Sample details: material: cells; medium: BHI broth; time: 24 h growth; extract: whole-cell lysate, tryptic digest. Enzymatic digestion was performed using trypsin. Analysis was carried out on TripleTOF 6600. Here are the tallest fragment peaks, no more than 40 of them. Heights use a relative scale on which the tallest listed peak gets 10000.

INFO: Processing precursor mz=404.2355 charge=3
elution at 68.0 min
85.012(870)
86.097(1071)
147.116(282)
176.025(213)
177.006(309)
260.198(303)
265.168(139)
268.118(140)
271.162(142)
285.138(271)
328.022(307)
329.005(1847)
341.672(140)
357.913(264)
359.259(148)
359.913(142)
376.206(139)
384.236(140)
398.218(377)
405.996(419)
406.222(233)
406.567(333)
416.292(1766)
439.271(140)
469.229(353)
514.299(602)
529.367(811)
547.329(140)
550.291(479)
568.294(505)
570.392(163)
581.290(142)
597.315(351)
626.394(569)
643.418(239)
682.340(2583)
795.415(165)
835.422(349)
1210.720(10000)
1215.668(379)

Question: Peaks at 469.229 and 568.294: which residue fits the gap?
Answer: The residue mass of valine (V) is 99.068, which matches the gap of 99.065.

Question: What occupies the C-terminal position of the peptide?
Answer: Lysine, i.e. K.

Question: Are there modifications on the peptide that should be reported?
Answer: Nope.

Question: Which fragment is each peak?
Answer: y1 = 147.116 | y2 = 260.198 | y3 = 359.259 | y4 = 416.292 | y5 = 529.367 | y6 = 643.418 | b2 = 285.138 | b4 = 469.229 | b5 = 568.294 | b6 = 682.340 | b6 2+ = 341.672 | b7 = 795.415 | b7 2+ = 398.218 | y6-NH3 = 626.394 | b5-H2O = 550.291 | b8-NH3 = 835.422 | imm L/I = 86.097

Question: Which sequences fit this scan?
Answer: FHPSVNLGVLK, probability 99%